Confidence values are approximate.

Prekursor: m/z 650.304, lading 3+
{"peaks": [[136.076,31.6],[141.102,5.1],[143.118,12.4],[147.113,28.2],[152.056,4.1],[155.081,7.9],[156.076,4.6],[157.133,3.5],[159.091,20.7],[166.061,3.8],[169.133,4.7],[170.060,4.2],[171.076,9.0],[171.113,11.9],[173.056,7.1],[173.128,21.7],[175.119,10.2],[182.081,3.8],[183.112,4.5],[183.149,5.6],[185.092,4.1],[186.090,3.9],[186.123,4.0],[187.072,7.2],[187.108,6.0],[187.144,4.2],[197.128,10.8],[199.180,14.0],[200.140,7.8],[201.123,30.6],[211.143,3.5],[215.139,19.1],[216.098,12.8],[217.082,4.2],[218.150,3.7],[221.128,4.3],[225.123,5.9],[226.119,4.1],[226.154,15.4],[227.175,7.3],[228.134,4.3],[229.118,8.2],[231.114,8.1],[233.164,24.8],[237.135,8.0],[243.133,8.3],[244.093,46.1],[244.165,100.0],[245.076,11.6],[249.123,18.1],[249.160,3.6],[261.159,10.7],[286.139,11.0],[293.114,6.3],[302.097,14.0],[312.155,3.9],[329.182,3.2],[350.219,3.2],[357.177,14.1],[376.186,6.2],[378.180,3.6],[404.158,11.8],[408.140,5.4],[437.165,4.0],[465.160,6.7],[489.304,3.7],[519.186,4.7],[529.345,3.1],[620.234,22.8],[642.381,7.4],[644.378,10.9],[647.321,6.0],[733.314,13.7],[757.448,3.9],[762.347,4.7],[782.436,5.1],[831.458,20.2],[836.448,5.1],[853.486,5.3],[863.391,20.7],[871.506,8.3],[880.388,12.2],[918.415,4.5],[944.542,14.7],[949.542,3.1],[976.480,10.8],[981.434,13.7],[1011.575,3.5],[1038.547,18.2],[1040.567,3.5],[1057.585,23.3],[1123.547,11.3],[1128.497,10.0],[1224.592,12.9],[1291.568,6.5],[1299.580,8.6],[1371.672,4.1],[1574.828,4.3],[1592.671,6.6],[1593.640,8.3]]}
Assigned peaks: y1 147.11 | y2 244.17 | y5 647.32 | y6 762.35 | y7 863.39 | y8 976.48 | y9 1123.55 | y10 1224.59 | y11 1371.67 | y15²⁺ 918.42 | b2 171.11 | b3 286.14 | y2-H2O 226.15 | a2 143.12 | int GDE 302.10 | int DC[Carbamidomethyl]K 404.16 | int DEY 408.14 | int GDEY 465.16 | int DC[Carbamidomethyl]KD 519.19 | immonium Y 136.08
Peptide call: IGDEYFTFITDC[Carbamidomethyl]KDPK
Estimated confidence: confident, 99%
Modified residues: carbamidomethylation on C12
Theoretical neutral mass: 1947.8924 Da
Explained intensity: 31%
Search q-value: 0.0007
Species: Mus musculus
Precursor neutral mass: 1947.890 Da
Order taken from the database: E4-Y5, C12-D14

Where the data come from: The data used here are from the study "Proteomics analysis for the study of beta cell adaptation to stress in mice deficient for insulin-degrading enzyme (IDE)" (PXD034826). The sample was taken from Mus musculus. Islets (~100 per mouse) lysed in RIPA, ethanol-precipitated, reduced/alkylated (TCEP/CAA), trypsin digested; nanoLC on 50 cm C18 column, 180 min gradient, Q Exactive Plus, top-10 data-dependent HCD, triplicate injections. The sample: strain: NOD; material: pancreatic islets. Proteolysis: trypsin. Fragment peaks have been charge-reduced to 1+ wherever their charge could be determined.